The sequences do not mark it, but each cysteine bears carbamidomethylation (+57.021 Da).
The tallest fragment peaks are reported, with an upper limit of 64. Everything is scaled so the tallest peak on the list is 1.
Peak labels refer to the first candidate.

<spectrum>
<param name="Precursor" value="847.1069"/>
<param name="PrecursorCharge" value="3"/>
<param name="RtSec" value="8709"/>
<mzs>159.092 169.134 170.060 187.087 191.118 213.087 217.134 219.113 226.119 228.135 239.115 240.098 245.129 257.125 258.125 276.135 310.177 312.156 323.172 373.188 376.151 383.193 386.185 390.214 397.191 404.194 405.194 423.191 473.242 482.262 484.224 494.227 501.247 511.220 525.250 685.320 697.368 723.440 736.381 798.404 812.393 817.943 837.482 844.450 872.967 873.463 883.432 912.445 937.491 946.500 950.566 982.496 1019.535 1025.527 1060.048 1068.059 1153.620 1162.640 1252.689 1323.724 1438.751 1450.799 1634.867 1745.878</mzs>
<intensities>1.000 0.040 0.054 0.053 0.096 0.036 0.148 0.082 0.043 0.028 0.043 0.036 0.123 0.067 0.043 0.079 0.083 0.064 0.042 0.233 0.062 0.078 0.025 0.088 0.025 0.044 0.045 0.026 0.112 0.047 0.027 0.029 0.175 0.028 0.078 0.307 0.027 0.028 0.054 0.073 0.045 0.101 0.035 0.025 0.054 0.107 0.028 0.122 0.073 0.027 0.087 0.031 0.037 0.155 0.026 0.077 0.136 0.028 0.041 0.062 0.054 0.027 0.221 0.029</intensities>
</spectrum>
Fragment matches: 159.092 is imm(W) | 191.118 is a2+ | 213.087 is internal PD | 217.134 is internal PF-CO | 219.113 is b2+ | 226.119 is internal QP | 228.135 is internal LN | 245.129 is internal PF | 257.125 is internal QQ | 258.125 is internal AW | 276.135 is internal FQ | 310.177 is y2+ | 312.156 is internal PVD | 373.188 is internal PFQ | 376.151 is internal PDY | 383.193 is internal PVDA | 404.194 is internal FQQ | 405.194 is b3+ | 473.242 is y3+ | 482.262 is internal PVDAV | 501.247 is internal PFQQ | 685.320 is y5+ | 697.368 is internal PFQQPV | 798.404 is y6+ | 817.943 is y14++ | 872.967 is y15-H2O++ | 873.463 is y15-NH3++ | 912.445 is y7+ | 937.491 is y16-NH3++ | 1019.535 is y17++ | 1025.527 is y8+ | 1068.059 is y18++ | 1153.620 is y9+ | 1252.689 is y10+ | 1323.724 is y11+ | 1438.751 is y12+ | 1634.867 is y14+
Interpretation: FAWPFQQPVDAVKLNLPDYYK 99%
Formula: C124H175N27O31
Calculated mass: 2538.2947 Da
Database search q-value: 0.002
Source protein: Bromodomain-containing protein 4 (BRD4, O60885)
Protein positions: 79-99
Protein's organism: Homo sapiens
Measured neutral mass: 2538.299 Da
Peptide ends: one end was not made by the enzyme
Residues whose order the peaks leave open: F1-A2, F5-Q7, P8-V9, P17-D18, Y20-K21

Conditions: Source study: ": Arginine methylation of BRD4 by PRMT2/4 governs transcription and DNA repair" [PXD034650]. Organism: Homo sapiens. Cleaved with trypsin. Fragmentation was carried out by HCD, with Orbitrap Fusion Lumos as the instrument.